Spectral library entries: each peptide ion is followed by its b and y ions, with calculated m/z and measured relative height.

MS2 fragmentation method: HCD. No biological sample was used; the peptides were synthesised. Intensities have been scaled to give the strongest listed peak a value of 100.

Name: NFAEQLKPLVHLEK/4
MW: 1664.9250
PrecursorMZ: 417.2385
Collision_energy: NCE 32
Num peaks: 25
147.113 46 y1
262.119 9 b2
263.653 46 y4(2+)
276.155 26 y2
279.173 7 y7(3+)
313.187 8 y5(2+)
333.156 3 b3
369.729 4 y6(2+)
389.239 51 y3
402.252 4 y10(3+)
418.255 100 y7(2+)
445.266 14 y11(3+)
464.266 12 b12(3+)
468.945 20 y12(3+)
482.303 24 y8(2+)
526.298 66 y4
538.845 7 y9(2+)
602.874 9 y10(2+)
625.367 43 y5
667.396 14 y11(2+)
702.914 8 y12(2+)
738.451 24 y6
835.504 93 y7
963.599 8 y8
1076.683 4 y9

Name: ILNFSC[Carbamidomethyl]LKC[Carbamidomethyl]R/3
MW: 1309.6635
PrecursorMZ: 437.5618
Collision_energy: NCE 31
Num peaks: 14
175.119 13 y1
227.175 15 b2
335.150 23 y2
368.683 12 y5(2+)
412.199 37 y6(2+)
463.245 25 y3
485.733 48 y7(2+)
542.755 66 y8(2+)
576.329 27 y4
599.297 33 y9(2+)
736.359 40 y5
823.391 100 y6
970.460 25 y7
1084.503 5 y8

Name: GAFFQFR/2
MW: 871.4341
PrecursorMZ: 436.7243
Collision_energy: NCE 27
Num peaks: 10
129.066 12 b2
175.119 7 y1
276.134 14 b3
299.161 3 y4(2+)
322.187 16 y2
372.695 15 y5(2+)
423.203 3 b4
450.246 65 y3
597.314 100 y4
744.383 46 y5

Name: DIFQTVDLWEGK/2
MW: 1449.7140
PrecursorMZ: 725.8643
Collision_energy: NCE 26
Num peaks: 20
147.113 5 y1
204.134 21 y2
229.118 44 b2
333.177 19 y3
376.187 18 b3
504.245 7 b4
519.256 21 y4
538.275 8 y9(2+)
605.293 10 b5
611.809 31 y10(2+)
632.340 11 y5
704.361 3 b6
747.367 36 y6
819.388 2 b7
846.436 40 y7
932.472 3 b8
947.483 100 y8
1075.542 32 y9
1118.552 2 b9
1222.610 26 y10

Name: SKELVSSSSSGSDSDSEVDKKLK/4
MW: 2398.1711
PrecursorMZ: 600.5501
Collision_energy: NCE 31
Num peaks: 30
147.113 10 y1
211.143 5 y5(3+)
260.197 5 y2
279.168 5 b5(2+)
322.684 8 b6(2+)
388.292 4 y3
458.261 31 b4
473.782 5 y8(2+)
498.914 9 y14(3+)
516.387 9 y4
531.295 4 y9(2+)
557.329 37 b5
568.775 6 b12(2+)
574.812 17 y10(2+)
631.414 5 y5
632.325 25 y11(2+)
644.361 16 b6
675.841 33 y12(2+)
704.352 100 y13(2+)
730.482 5 y6
731.393 16 b7
747.868 90 y14(2+)
791.384 51 y15(2+)
818.425 12 b8
834.900 21 y16(2+)
878.416 10 y17(2+)
905.457 9 b9
921.932 11 y18(2+)
946.557 6 y8
1061.584 4 y9

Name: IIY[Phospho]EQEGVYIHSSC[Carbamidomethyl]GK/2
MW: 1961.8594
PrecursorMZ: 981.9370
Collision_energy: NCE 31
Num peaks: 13
227.175 19 b2
451.197 23 y4
470.205 62 b3
538.229 43 y5
599.248 21 b4
675.288 100 y6
788.372 22 y7
868.853 23 y14(2+)
925.395 19 y15(2+)
951.435 76 y8
1107.525 98 y10
1236.568 46 y11
1493.669 13 y13

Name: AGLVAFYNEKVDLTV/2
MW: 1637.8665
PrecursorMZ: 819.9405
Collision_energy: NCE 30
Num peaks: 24
118.086 4 y1
129.066 1 b2
219.134 45 y2
242.150 100 b3
332.218 1 y3
341.218 38 b4
412.255 25 b5
459.251 2 y8(2+)
559.324 11 b6
654.335 4 b12(2+)
674.408 8 y6
699.369 9 y12(2+)
722.387 4 b7
803.451 7 y7
917.494 14 y8
965.473 4 b9
1080.557 32 y9
1093.568 3 b10
1192.636 6 b11
1227.626 21 y10
1298.663 24 y11
1307.663 14 b12
1397.731 3 y12
1420.747 6 b13

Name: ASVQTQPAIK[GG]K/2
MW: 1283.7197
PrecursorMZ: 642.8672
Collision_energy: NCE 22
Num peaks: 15
147.113 10 y1
386.203 16 b4
389.251 19 y2
487.251 9 b5
502.335 6 y3
514.298 23 y8(2+)
563.833 20 y9(2+)
607.349 6 y10(2+)
615.310 39 b6
670.425 100 y5
798.483 25 y6
896.484 10 b9
899.531 50 y7
1027.589 22 y8
1138.621 11 b10

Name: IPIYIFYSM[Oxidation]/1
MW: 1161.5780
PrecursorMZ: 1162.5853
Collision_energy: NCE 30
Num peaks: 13
166.053 8 y1
211.144 37 b2
253.085 29 y2
324.228 22 b3
416.149 14 y3
487.292 100 b4
563.217 9 y4
600.376 30 b5
676.301 2 y5
747.444 16 b6
839.364 2 y6
910.507 4 b7
1049.501 2 y8

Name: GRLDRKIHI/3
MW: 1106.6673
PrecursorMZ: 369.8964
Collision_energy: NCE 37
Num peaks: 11
132.102 52 y1
214.130 47 b2
269.161 22 y2
299.675 23 b5(2+)
327.214 11 b3
363.722 81 b6(2+)
420.264 9 b7(2+)
442.241 100 b4
488.794 16 b8(2+)
598.342 39 b5
839.521 20 b7